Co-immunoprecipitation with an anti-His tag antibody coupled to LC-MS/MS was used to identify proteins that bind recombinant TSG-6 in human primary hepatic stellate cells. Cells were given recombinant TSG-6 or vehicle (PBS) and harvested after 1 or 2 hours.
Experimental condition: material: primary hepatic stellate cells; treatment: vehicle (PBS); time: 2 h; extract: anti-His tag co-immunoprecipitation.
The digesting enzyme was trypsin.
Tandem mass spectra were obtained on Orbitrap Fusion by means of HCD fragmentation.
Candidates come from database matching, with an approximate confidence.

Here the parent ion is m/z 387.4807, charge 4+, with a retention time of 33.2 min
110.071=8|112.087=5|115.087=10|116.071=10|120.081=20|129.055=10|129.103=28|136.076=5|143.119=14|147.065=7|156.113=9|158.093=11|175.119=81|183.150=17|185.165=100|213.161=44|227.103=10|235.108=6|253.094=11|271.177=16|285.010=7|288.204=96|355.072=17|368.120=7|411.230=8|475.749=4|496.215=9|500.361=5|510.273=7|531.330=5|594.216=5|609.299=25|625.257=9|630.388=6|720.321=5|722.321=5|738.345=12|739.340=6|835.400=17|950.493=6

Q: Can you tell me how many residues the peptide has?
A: A total of 13 residues.

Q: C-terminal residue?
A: Arginine, symbol R.

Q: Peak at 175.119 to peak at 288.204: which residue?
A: The residue matching the gap of 113.085 is leucine or isoleucine (L/I), residue mass 113.084.

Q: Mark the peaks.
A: 175.119 [y1 +R], 288.204 [y2 +L], 500.361 [y4 +IV], 213.161 [b2 +LV], 411.230 [b7++], 950.493 [b8 +E], 475.749 [b8++], 158.093 [y1-NH3], 271.177 [y2-NH3], 185.165 [a2], 227.103 [internal EP], 253.094 [internal DH], 368.120 [internal DHD], 496.215 [internal KDHD], 110.071 [H immonium], 112.087 [R-NH3 immonium]

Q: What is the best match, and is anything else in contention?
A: LVIKDHDEPIVLR (high)

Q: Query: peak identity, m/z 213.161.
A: m/z 213.161 is labelled b2, which refers to the first 2 residues (LV), charge 1+.

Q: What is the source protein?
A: Cell migration-inducing and hyaluronan-binding protein (CEMIP, Q8WUJ3), residues 83 to 95.

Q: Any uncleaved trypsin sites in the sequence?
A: After K4; 1 in total.

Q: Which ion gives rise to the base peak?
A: Ion: a2. m/z: 185.165. Corresponds to the first 2 residues (LV), charge 1+, minus CO.